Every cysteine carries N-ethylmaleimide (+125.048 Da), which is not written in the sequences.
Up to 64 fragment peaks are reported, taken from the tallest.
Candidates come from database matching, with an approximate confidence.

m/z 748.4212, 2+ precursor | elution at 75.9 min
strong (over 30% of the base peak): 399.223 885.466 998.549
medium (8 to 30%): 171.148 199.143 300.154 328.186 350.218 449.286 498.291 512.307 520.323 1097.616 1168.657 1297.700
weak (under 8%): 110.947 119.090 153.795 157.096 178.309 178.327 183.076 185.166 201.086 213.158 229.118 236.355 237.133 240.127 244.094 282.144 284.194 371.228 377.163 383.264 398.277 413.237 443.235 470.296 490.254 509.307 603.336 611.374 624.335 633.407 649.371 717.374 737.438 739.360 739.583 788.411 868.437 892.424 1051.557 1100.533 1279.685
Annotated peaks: {"y3+": 377.163, "y4+": 490.254, "y5+": 603.336, "y6+": 717.374, "y7+": 788.411, "y8+": 885.466, "y8++": 443.235, "y9+": 998.549, "y10+": 1097.616, "y11+": 1168.657, "y12+": 1297.700, "b2+": 199.143, "b3+": 328.186, "b4+": 399.223, "b5+": 498.291, "b6+": 611.374, "y8-NH3+": 868.437, "y12-H2O+": 1279.685, "a2+": 171.148, "a4+": 371.228, "a5+": 470.296, "int(EA-H2O)": 183.076, "int(VI-CO)": 185.166, "int(EA)": 201.086, "int(VI)": 213.158, "int(VE)": 229.118, "int(VEA-H2O)": 282.144, "int(AVI)": 284.194, "int(VEA)": 300.154, "int(EAVI)": 413.237, "int(PANLL)": 509.307, "int(PANLLD)": 624.335}
Putative peptide: VVEAVIPANLLDDK
Reliability: 0.99
PTMs: none | Precursor mass error: -1.0 ppm | Matched intensity: 81%

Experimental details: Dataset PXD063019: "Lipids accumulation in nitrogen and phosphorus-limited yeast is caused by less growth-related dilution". Species listed for the study: Yarrowia lipolytica and Rhodotorula toruloides. Recorded for this sample: strain: IFO0880; material: cells; method: label-free data-dependent acquisition, Orbitrap Fusion Lumos. Proteins were proteolysed with trypsin. Fragmentation was done with HCD.